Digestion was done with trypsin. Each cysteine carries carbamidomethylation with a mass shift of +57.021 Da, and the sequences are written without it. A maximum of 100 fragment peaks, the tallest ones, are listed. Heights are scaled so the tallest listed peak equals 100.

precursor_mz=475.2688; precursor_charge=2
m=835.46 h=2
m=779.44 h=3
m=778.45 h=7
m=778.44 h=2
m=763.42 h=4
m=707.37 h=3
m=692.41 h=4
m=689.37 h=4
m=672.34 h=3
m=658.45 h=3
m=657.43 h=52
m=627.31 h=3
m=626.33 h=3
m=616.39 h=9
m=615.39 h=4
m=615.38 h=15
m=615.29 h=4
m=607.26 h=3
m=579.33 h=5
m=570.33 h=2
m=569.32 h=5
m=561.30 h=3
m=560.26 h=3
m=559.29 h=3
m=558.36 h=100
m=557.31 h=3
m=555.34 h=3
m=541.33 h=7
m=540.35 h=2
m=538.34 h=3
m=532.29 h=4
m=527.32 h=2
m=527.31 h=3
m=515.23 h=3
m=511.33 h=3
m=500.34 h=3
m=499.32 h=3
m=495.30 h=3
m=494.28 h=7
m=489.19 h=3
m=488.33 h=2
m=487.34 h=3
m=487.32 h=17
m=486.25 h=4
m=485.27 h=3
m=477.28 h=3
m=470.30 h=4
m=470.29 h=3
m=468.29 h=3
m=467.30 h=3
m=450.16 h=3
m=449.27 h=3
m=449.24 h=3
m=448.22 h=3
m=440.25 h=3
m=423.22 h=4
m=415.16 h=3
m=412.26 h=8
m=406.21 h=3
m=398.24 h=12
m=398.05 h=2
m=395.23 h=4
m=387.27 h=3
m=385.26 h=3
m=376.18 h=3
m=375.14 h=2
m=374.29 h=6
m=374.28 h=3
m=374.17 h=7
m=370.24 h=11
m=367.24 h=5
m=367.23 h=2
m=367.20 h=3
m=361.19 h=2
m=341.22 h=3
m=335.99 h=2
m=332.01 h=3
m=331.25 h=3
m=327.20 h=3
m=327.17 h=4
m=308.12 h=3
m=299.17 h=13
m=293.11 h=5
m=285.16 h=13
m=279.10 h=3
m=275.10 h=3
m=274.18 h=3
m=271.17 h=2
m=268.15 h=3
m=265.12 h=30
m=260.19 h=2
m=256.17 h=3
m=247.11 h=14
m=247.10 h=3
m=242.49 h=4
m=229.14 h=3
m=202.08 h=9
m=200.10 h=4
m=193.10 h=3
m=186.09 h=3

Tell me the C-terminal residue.
That is lysine (K).

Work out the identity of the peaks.
558.36 [y5], 657.43 [y6], 265.12 [a2], 487.32 [y4], 299.17 [ANL internal], 285.16 [VAN internal], 398.24 [VANL internal], 412.26 [ANLL internal], 541.33 [y5-NH3], 374.17 [b3-H2O], 293.11 [b2], 470.30 [y4-NH3], 672.34 [b6-H2O], 448.22 [YVAN internal], 275.10 [b2-H2O], 341.22 [NLL internal], 260.19 [y2], 271.17 [y5-NH3^2+]

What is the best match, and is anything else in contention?
EYVANLLK, probability 0.95